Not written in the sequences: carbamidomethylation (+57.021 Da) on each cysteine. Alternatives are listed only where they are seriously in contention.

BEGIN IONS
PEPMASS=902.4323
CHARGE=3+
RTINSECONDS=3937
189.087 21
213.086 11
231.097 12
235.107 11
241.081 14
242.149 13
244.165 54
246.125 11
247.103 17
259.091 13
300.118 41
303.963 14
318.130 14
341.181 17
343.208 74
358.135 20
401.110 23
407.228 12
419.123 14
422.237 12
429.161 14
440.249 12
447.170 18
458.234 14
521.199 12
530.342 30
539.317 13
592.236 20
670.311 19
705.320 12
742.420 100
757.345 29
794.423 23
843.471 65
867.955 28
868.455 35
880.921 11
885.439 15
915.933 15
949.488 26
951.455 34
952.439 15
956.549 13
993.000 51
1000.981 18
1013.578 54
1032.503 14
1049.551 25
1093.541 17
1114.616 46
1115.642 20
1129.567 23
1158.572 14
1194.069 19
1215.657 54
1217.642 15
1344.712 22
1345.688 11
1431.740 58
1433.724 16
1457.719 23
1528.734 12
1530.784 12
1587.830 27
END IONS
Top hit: DGGQYALVAACAAGGQGHAMIVEAYPK
P(correct): 90%
Also possible: none
PTMs: only the fixed ones | Molecular formula: C117H181N33O37S2 | Bonds covered: 9 of 26 | Protein match: Trifunctional enzyme subunit beta, mitochondrial (Hadhb, Q99JY0) | Taxon: Mus musculus | Measured neutral mass: 2704.275 Da
Identified fragments: y2 (244.17), b4 (358.14), y3 (407.23), b5 (521.20), b6 (592.24), b7 (705.32), y18^2 (915.93), y19^2 (951.46), y20^2 (1000.98), y14 (1457.72)
Likely interfering peptide: STEECLSYFGVSETTGLTPDQVKR, charge 3, m/z 902.10; its peaks: b2 (189.09), b3 (318.13), b4 (447.17), y4 (530.34), y6 (742.42), y7 (843.47), y8 (956.55), y9 (1013.58), y10 (1114.62), y12 (1344.71), y13 (1431.74), y15 (1587.83)

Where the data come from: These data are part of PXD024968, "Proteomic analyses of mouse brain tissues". The material is from Mus musculus. Protease: trypsin. These are HCD spectra acquired on Q Exactive HF.